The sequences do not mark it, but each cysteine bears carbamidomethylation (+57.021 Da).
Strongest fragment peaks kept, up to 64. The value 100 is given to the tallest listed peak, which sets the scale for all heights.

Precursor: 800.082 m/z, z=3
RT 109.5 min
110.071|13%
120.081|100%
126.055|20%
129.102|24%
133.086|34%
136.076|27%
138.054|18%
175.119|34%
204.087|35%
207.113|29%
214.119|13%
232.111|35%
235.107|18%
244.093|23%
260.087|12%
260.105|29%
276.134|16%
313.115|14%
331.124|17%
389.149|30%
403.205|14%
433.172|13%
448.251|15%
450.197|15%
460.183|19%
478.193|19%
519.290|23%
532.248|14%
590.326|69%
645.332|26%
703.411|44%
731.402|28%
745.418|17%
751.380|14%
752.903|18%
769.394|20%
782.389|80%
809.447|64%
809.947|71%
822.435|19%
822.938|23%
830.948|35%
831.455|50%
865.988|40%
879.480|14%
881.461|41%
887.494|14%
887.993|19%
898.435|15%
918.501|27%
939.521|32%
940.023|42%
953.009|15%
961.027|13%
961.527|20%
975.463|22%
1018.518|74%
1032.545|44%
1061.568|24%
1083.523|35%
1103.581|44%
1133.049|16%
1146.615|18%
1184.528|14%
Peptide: no reliable match
Observed mass: 2397.224 Da

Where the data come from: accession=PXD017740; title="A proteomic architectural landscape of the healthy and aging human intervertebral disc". Species of origin: Homo sapiens. Recorded for this sample: material: intervertebral disc; extract: 4M guanidine hydrochloride extract, tryptic peptides; fraction: high pH reversed-phase fraction 2. Enzyme: trypsin. Instrument: Orbitrap Fusion Lumos (fragmentation by HCD).